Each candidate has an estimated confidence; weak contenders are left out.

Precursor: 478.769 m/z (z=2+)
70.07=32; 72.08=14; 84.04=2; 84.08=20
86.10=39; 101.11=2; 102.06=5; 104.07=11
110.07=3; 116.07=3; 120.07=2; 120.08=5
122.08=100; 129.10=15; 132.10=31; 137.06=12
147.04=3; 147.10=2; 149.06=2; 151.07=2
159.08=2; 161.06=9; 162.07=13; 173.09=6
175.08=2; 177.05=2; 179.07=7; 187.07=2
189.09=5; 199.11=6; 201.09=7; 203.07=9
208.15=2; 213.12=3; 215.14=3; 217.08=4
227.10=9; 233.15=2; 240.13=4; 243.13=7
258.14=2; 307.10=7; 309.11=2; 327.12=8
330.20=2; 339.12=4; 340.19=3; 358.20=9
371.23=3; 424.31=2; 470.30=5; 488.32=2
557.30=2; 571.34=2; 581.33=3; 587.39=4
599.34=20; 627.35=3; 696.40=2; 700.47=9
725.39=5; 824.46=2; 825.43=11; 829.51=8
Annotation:
y1 +L 132.10
y3 +PE 358.20
b2 +KE 258.14
b3 +I 371.23
b4 +V 470.30
b5 +E 599.34
b6 +P 696.40
b7 +E 825.43
y2-H2O 243.13
y3-H2O 340.19
b2-H2O 240.13
b5-H2O 581.33
a1 101.11
a5 571.34
imm P 70.07
imm V 72.08
imm E-H2O 84.04
imm K-NH3 84.08
imm L/I 86.10
imm E 102.06
Leading candidate: KEIVEPEL - confident, 99%
PTMs: none
Molecular formula: C43H73N9O15
Backbone bonds with an ion: 6 of 7
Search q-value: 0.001
Protein: Cytoskeleton-associated protein 5 (CKAP5, Q14008)
Residues: 580-587
Taxon: Homo sapiens

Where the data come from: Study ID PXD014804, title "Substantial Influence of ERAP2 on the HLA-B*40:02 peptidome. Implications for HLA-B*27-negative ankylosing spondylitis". Sample: Homo sapiens. Recorded for this sample: strain: HMy2.C1R transfected with HLA-B*40:02; material: B lymphoblastoid cells; extract: HLA class I-bound peptides (W6/32 immunoaffinity, acid elution). A protease was not used on the sample before the peptides were measured. Instrument used: Q Exactive. Fragmentation used: HCD.